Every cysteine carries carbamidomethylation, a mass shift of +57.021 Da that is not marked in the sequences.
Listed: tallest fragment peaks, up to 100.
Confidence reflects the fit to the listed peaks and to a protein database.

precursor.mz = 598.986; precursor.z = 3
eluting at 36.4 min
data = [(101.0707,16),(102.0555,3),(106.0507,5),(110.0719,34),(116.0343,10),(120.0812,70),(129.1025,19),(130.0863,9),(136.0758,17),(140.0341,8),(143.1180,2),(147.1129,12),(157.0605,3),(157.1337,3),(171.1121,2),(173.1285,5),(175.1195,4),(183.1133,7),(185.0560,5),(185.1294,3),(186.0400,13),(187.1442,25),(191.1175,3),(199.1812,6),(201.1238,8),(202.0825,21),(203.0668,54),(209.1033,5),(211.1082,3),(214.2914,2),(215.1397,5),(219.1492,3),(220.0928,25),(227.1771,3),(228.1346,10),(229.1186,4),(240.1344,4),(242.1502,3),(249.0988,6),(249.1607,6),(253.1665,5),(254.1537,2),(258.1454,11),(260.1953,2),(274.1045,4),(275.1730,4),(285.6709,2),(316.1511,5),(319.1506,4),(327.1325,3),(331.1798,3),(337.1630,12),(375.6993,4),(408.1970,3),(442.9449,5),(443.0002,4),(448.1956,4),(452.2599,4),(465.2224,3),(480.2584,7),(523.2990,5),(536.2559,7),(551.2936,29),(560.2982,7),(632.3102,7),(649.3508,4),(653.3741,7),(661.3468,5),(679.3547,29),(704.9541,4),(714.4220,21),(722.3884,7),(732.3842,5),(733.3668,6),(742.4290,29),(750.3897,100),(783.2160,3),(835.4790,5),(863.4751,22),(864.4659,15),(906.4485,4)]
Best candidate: IRNSVTAFGSTTGDLQK
Match confidence: strong, 90%
PTMs: none
Explained intensity: 26%
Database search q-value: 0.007
Protein match: HAMP domain-containing protein (FUT82_10275, A0AAE6IU31)
Residues: 369-385
Measured neutral mass: 1793.936 Da
Order not shown by the fragments: I1-V5, T6-A7, G9-T11, G13-L15
Ion assignments: 101.0707 (imm Q) | 120.0812 (imm F) | 129.1025 (y1-H2O+) | 130.0863 (y1-NH3+) | 147.1129 (y1+) | 253.1665 (b2-NH3+) | 258.1454 (y2-NH3+) | 275.1730 (y2+) | 285.6709 (b5++) | 331.1798 (y6++) | 560.2982 (y5+) | 653.3741 (b6-H2O+) | 661.3468 (y6+) | 714.4220 (a7+) | 742.4290 (b7+) | 906.4485 (y9+)
Probably co-isolated: TLQHAQALLNS [z=2] - 106.0507 (y1+) | 215.1397 (b2+) | 220.0928 (y2+) | 480.2584 (b4+) | 551.2936 (b5+) | 679.3547 (b6+) | 750.3897 (b7+) | 863.4751 (b8+)

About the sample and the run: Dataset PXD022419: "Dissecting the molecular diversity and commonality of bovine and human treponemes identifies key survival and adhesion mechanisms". Conditions of this sample: material: cell pellet. Cleaved with trypsin. Measurements were performed with Q Exactive as the instrument.